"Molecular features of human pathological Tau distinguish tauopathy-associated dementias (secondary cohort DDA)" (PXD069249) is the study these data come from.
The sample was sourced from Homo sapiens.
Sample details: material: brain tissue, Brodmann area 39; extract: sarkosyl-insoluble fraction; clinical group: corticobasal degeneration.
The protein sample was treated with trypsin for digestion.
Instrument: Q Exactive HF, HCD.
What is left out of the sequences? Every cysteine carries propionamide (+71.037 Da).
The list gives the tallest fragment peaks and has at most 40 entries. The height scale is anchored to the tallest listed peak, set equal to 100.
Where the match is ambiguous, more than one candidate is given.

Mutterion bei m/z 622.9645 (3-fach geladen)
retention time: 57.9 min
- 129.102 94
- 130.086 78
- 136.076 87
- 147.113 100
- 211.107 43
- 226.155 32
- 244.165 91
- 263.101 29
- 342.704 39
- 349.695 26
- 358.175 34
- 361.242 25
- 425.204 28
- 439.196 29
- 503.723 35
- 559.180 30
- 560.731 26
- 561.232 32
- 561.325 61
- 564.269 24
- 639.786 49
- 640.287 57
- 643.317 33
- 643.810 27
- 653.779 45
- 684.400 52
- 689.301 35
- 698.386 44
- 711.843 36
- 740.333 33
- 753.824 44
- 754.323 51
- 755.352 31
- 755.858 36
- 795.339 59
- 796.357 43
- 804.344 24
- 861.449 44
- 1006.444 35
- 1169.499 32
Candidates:
1. LN(-nh3)FSHGTHEYHAETIK: favoured, 75%
Neutral mass: 1865.872 Da
Annotation: y1 (147.11), y3 (361.24), y5 (561.33), y6 (698.39), y6^2 (349.70), y7 (861.45), y9^2 (564.27), y11^2 (643.32), y12^2 (711.84), y13^2 (755.35), b2 (211.11), b3 (358.18), b7 (740.33), b8^2 (439.20), b9 (1006.44), b9^2 (503.72), b10 (1169.50), b11^2 (653.78), b12^2 (689.30), b13^2 (753.82), b14^2 (804.34), y1-H2O (129.10), y1-NH3 (130.09), b14-H2O^2 (795.34), imm Y (136.08), b13^2+i (754.32), y13^2+i (755.86)